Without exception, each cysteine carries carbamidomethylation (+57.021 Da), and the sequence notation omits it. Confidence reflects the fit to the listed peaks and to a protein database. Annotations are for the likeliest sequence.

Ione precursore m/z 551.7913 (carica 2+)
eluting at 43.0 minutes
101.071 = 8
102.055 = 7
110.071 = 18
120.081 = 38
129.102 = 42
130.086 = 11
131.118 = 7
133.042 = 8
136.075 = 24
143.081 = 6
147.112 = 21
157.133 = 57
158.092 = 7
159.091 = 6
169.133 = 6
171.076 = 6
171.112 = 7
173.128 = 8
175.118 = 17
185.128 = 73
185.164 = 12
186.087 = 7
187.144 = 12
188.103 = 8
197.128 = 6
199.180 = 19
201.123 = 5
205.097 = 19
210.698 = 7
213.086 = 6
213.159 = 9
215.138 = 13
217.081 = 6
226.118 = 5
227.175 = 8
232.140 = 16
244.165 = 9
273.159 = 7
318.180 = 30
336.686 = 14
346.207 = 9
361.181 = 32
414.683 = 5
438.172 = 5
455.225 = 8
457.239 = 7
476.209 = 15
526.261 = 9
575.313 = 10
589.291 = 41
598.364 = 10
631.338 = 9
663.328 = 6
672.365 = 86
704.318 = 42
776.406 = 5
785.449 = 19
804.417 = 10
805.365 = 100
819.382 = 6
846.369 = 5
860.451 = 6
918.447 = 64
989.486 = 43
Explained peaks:
175.118 y_1 +R
232.140 y_2 +G
361.181 y_3 +E
476.209 y_4 +D
589.291 y_5 +L
704.318 y_6 +D
805.365 y_7 +T
918.447 y_8 +I
989.486 y_9 +A
185.128 b_2 +IA
158.092 y_1-NH3
157.133 a_2
187.144 internal IT-CO
197.128 internal IT-H2O
215.138 internal IT
217.081 internal TD
102.055 Imm-E
Best candidate: IAITDLDEGR (prob. 99%)
Theoretical neutral mass: 1101.5666 Da
Mass error: +1.3 ppm
Matched intensity: 48%
Bond coverage: 9 of 9
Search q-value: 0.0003
From protein: Sorbitol dehydrogenase (LOC116290256, A0A6P8HKA1)
Neutral mass: 1101.568 Da
Order not fixed by the main ion series: none

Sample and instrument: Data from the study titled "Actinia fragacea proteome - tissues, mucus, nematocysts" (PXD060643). Sample species: Actinia fragacea. Recorded for this sample: material: nematocysts; extract: SDT buffer protein extract, trypsin digest. The peptides result from digestion with trypsin. Measurements were performed with Q Exactive HF as the instrument.